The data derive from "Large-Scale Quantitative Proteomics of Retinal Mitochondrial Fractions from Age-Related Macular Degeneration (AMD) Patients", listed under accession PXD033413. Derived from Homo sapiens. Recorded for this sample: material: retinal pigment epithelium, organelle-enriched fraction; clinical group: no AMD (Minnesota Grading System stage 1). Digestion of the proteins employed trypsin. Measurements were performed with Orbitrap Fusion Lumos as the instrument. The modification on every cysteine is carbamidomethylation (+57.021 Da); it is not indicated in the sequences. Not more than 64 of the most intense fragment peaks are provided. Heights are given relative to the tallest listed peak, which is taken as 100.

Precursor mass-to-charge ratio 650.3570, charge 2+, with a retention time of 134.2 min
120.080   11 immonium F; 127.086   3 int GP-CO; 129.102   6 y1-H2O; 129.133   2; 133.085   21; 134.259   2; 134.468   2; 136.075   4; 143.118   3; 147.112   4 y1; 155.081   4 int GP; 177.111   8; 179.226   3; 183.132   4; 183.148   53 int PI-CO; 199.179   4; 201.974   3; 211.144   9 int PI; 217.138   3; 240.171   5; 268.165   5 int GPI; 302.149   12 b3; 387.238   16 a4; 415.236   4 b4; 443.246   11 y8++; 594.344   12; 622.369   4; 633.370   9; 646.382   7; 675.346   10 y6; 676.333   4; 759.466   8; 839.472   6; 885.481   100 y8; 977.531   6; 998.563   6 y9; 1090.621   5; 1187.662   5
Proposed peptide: FGPIPLGS(+27.99)LGWK
Reliability: unlikely
Neutral mass: 1298.699 Da